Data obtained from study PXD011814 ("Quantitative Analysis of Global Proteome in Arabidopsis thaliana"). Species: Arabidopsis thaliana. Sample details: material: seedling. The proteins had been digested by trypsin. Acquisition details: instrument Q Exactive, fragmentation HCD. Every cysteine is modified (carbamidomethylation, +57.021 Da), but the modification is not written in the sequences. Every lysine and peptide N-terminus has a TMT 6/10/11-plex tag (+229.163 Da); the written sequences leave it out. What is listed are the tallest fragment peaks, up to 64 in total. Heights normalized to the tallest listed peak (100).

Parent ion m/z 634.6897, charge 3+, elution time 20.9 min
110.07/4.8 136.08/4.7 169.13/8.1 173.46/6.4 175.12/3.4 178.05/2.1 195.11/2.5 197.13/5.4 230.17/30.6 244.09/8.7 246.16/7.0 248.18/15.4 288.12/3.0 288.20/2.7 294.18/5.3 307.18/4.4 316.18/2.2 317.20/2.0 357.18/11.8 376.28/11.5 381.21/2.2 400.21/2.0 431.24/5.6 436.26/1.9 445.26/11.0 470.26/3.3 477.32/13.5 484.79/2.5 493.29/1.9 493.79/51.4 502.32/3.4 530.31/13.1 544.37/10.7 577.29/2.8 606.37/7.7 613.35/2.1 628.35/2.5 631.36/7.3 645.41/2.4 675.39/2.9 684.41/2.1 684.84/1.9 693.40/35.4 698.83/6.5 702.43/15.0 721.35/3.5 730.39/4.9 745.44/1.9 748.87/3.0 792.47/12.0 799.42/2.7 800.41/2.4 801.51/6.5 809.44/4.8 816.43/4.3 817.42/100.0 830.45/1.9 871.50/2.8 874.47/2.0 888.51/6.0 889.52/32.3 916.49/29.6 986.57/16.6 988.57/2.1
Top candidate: SNVTADVPPVSETK, probability 0.99
PTMs: only the fixed ones
Formula: C77[13C]8H142N18[15N]2O28
Precursor error: -2.0 ppm
Backbone bonds with an ion: 12 of 13
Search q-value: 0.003
Specificity: one end was not made by the enzyme
Residues the ladder does not order: A5-D6
Peak labels:
110.07/4.8[?] 136.08/4.7[?] 169.13/8.1[internal VP-CO] 173.46/6.4[?] 175.12/3.4[?] 178.05/2.1[?] 195.11/2.5[internal PP] 197.13/5.4[internal VP] 230.17/30.6[whole tag] 244.09/8.7[?] 246.16/7.0[?] 248.18/15.4[?] 288.12/3.0[internal TAD] 288.20/2.7[?] 294.18/5.3[internal VPP] 307.18/4.4[?] 316.18/2.2[?] 317.20/2.0[b1] 357.18/11.8[?] 376.28/11.5[y1] 381.21/2.2[internal PPVS] 400.21/2.0[?] 431.24/5.6[b2] 436.26/1.9[y6-H2O++] 445.26/11.0[y6++] 470.26/3.3[?] 477.32/13.5[y2] 484.79/2.5[y7-H2O++] 493.29/1.9[?] 493.79/51.4[y7++] 502.32/3.4[a3] 530.31/13.1[b3] 544.37/10.7[?] 577.29/2.8[?] 606.37/7.7[y3] 613.35/2.1[b4-H2O] 628.35/2.5[?] 631.36/7.3[b4] 645.41/2.4[?] 675.39/2.9[y4-H2O] 684.41/2.1[?] 684.84/1.9[?] 693.40/35.4[y4] 698.83/6.5[?] 702.43/15.0[?] 721.35/3.5[?] 730.39/4.9[?] 745.44/1.9[?] 748.87/3.0[?] 792.47/12.0[y5] 799.42/2.7[b6-H2O] 800.41/2.4[?] 801.51/6.5[?] 809.44/4.8[?] 816.43/4.3[?] 817.42/100.0[b6] 830.45/1.9[?] 871.50/2.8[?] 874.47/2.0[?] 888.51/6.0[?] 889.52/32.3[y6] 916.49/29.6[b7] 986.57/16.6[y7] 988.57/2.1[?]